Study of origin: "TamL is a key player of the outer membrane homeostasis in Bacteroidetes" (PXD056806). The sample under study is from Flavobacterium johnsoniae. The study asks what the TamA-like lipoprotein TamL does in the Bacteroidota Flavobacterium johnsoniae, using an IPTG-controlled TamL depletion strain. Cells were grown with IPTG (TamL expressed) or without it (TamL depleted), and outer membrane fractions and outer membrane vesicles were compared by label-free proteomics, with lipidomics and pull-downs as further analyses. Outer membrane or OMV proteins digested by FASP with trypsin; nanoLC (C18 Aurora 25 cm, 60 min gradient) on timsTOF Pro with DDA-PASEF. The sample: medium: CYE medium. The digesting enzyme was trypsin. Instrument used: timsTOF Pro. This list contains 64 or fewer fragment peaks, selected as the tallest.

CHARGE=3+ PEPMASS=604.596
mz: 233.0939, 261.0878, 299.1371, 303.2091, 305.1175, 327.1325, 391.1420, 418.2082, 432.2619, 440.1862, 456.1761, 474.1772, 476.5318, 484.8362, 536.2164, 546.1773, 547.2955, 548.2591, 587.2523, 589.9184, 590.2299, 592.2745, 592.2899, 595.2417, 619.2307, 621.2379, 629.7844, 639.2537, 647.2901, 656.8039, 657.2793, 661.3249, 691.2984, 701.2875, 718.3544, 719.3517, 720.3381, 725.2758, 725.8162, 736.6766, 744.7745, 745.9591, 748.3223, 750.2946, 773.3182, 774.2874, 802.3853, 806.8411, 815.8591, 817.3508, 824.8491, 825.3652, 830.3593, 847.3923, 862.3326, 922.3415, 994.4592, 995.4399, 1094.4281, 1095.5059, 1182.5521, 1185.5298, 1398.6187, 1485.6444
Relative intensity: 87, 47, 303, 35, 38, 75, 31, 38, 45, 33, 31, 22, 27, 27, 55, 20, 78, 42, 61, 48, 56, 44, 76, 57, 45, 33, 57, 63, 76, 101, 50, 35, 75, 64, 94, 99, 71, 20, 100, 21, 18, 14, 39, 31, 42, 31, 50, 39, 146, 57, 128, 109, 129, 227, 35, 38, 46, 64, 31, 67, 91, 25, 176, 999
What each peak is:
- a2, 299.1371
- y2, 303.2091
- b2, 327.1325
- y3, 432.2619
- y9^2+, 548.2591
- y11-H2O^2+, 647.2901
- y5, 661.3249
- y12-NH3^2+, 691.2984
- y6, 718.3544
- y14-H2O^2+, 815.8591
- y14^2+, 824.8491
- y7-NH3, 830.3593
- y7, 847.3923
- y8, 994.4592
- b9, 1094.4281
- y9, 1095.5059
- y10, 1182.5521
- y12, 1398.6187
- y13, 1485.6444
Peptide candidates:
  YYSSESTFEGDNERK | 99%
Formula: C77H110N20O31; Matched intensity: 56%; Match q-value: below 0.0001; Order taken from the database: S4-E5, D11-N12, R14-K15